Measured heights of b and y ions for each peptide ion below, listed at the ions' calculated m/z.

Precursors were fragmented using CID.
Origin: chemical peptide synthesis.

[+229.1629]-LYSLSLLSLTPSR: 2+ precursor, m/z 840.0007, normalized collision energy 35
343.254 | 47 b1
359.204 | 18 y3
443.771 | 5 y8^2
460.251 | 16 y4
506.318 | 37 b2
573.336 | 11 y5
593.350 | 41 b3
660.367 | 48 y6
668.877 | 1 y12^2
706.434 | 32 b4
773.452 | 34 y7
793.466 | 40 b5
886.536 | 22 y8
906.550 | 38 b6
973.568 | 54 y9
1019.634 | 52 b7
1086.652 | 30 y10
1106.666 | 24 b8
1173.684 | 68 y11
1219.750 | 5 b9
1320.798 | 30 b10
1336.747 | 100 y12
1504.882 | 8 b12

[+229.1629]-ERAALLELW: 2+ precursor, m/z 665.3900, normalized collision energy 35
205.097 | 4 y1
318.181 | 5 y2
329.198 | 1 b4^2
359.213 | 2 b1
385.740 | 4 b5^2
442.282 | 14 b6^2
506.803 | 100 b7^2
515.314 | 2 b2
563.345 | 76 b8^2
657.388 | 2 b4
770.472 | 5 b5
883.556 | 9 b6
971.567 | 2 y8
1012.599 | 25 b7
1125.683 | 11 b8

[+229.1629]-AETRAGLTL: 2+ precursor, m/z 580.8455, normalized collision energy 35
233.150 | 14 y2
301.207 | 15 b1
344.203 | 22 b4^2
366.224 | 3 y7^2
379.722 | 6 b5^2
403.255 | 2 y4
408.232 | 7 b6^2
430.250 | 80 b2
430.745 | 14 y8^2
464.774 | 22 b7^2
474.292 | 17 y5
515.298 | 44 b8^2
531.298 | 7 b3
630.393 | 4 y6
687.399 | 7 b4
731.441 | 100 y7
758.436 | 1 b5
815.457 | 2 b6
860.484 | 21 y8
928.541 | 6 b7
1029.589 | 1 b8

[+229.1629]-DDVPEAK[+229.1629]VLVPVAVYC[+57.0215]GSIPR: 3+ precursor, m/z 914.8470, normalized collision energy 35
345.197 | 7 b1
460.224 | 25 b2
559.292 | 11 b3
561.292 | 4 y10^2
607.345 | 7 b7^2
656.879 | 32 b8^2
659.353 | 7 y12^2
713.421 | 71 b9^2
715.895 | 7 y13^2
762.956 | 100 b10^2
765.429 | 7 y14^2
785.388 | 11 b5
852.403 | 7 y7
856.425 | 11 b6
861.016 | 68 b12^2
896.535 | 54 b13^2
944.058 | 7 y15^2
946.069 | 11 b14^2
951.472 | 4 y8
979.577 | 14 y16^2
1022.509 | 11 y9
1027.601 | 7 b15^2
1092.624 | 18 y18^2
1136.127 | 7 b17^2
1142.158 | 29 y19^2
1199.672 | 21 y20^2
1218.630 | 89 y11
1284.711 | 7 b20^2
1317.698 | 14 y12
1430.782 | 11 y13
1524.904 | 4 b10
1529.851 | 4 y14

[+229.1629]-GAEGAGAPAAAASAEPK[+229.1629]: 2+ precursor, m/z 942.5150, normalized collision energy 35
358.229 | 2 b2
376.276 | 32 y1
473.328 | 100 y2
487.271 | 1 b3
522.798 | 2 y9^2
571.324 | 3 y10^2
602.371 | 7 y3
615.330 | 23 b5
670.872 | 2 y13^2
672.351 | 5 b6
673.408 | 15 y4
699.383 | 1 y14^2
743.389 | 29 b7
760.440 | 17 y5
799.423 | 3 y16^2
831.477 | 25 y6
840.441 | 2 b8
902.514 | 20 y7
911.478 | 36 b9
973.552 | 13 y8
982.516 | 19 b10
1044.589 | 4 y9
1053.553 | 21 b11
1124.590 | 12 b12
1141.641 | 16 y10
1211.622 | 15 b13
1212.679 | 3 y11
1269.700 | 4 y12
1282.659 | 11 b14
1340.737 | 1 y13
1397.759 | 1 y14
1411.702 | 65 b15
1508.754 | 3 b16
1526.801 | 3 y15

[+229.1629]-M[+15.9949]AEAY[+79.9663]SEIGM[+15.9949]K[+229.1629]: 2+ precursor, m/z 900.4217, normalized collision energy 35
376.276 | 65 y1
377.206 | 51 b1
448.243 | 24 b2
523.311 | 18 y2
576.764 | 3 y7^2
577.285 | 65 b3
580.333 | 81 y3
648.322 | 27 b4
676.804 | 3 y9^2
693.417 | 65 y4
712.323 | 11 y10^2
822.459 | 64 y5
891.352 | 97 b5
909.491 | 27 y6
978.384 | 9 b6
1107.427 | 61 b7
1152.521 | 25 y7
1220.511 | 100 b8
1223.558 | 92 y8
1277.532 | 24 b9
1352.601 | 5 y9
1423.638 | 51 y10
1424.568 | 46 b10

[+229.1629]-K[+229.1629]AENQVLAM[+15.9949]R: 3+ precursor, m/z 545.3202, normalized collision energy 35
394.258 | 1 b3^2
515.308 | 1 b5^2
524.266 | 100 y9^2
564.843 | 1 b6^2
621.385 | 2 b7^2
656.903 | 2 b8^2

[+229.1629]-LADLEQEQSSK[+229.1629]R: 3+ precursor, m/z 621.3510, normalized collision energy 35
266.692 | 1 y2^2
310.208 | 1 y3^2
343.254 | 11 b1
353.724 | 2 y4^2
414.291 | 6 b2
417.753 | 36 y5^2
482.275 | 2 y6^2
529.318 | 63 b3
532.377 | 2 y2
546.304 | 38 y7^2
610.825 | 3 y8^2
642.402 | 14 b4
667.367 | 100 y9^2
706.441 | 3 y4
724.881 | 8 y10^2
760.399 | 35 y11^2
771.445 | 35 b5
834.500 | 3 y5
844.467 | 30 b11^2
899.504 | 9 b6
963.542 | 2 y6
1028.546 | 19 b7
1091.601 | 1 y7
1156.605 | 2 b8

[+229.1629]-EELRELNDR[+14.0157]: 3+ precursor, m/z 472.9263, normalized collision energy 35
189.135 | 25 y1
304.162 | 2 y2
359.213 | 8 b1
379.224 | 8 b4^2
408.720 | 1 y6^2
418.204 | 5 y3
443.745 | 2 b5^2
465.262 | 27 y7^2
488.255 | 52 b2
500.287 | 2 b6^2
529.783 | 2 y8^2
531.289 | 6 y4
557.309 | 7 b7^2
601.339 | 3 b3
614.822 | 100 b8^2
660.331 | 6 y5

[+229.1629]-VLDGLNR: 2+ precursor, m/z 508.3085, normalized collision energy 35
175.119 | 5 y1
230.137 | 9 y4^2
329.239 | 10 b1
442.323 | 10 b2
459.267 | 100 y4
557.350 | 94 b3
574.294 | 4 y5
614.371 | 8 b4
687.378 | 12 y6
727.455 | 12 b5
841.498 | 11 b6

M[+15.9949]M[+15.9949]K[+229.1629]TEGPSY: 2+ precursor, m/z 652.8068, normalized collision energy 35
269.113 | 11 y2
295.078 | 7 b2
366.166 | 56 y3
377.195 | 4 b4^2
423.187 | 69 y4
441.717 | 9 b5^2
470.227 | 13 b6^2
505.771 | 2 y7^2
518.754 | 11 b7^2
552.230 | 18 y5
562.270 | 51 b8^2
753.384 | 36 b4
882.426 | 100 b5
939.448 | 64 b6
1010.536 | 20 y7

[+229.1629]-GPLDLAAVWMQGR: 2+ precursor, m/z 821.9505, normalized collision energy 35
287.192 | 6 b1
360.199 | 3 y3
491.239 | 5 y4
497.328 | 7 b3
612.355 | 100 b4
677.319 | 17 y5
678.858 | 2 y12^2
725.440 | 12 b5
776.387 | 11 y6
796.477 | 19 b6
847.424 | 12 y7
867.514 | 24 b7
918.461 | 15 y8
966.582 | 35 b8
1031.546 | 91 y9
1146.572 | 8 y10
1152.661 | 7 b9
1259.656 | 2 y11
1283.702 | 4 b10
1356.709 | 13 y12
1411.760 | 1 b11
1468.782 | 5 b12

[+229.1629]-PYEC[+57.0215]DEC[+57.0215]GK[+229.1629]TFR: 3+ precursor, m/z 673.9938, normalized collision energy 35
322.187 | 1 y2
419.261 | 3 y5^2
423.235 | 1 y3
490.286 | 9 b2
499.276 | 28 y6^2
563.797 | 100 y7^2
619.329 | 12 b3
621.311 | 4 y8^2
701.326 | 14 y9^2
765.848 | 2 y10^2
779.360 | 3 b4
780.493 | 2 y4
799.373 | 9 b9^2
837.514 | 2 y5
847.379 | 7 y11^2
849.897 | 7 b10^2
894.386 | 53 b5
923.431 | 28 b11^2
997.545 | 1 y6
1023.429 | 10 b6
1126.588 | 2 y7

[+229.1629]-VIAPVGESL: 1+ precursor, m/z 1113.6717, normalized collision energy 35
329.239 | 13 b1
442.323 | 49 b2
513.360 | 100 b3
601.319 | 37 y6
610.413 | 8 b4
672.356 | 19 y7
709.481 | 39 b5
766.502 | 16 b6
785.440 | 5 y8
895.545 | 78 b7
982.577 | 39 b8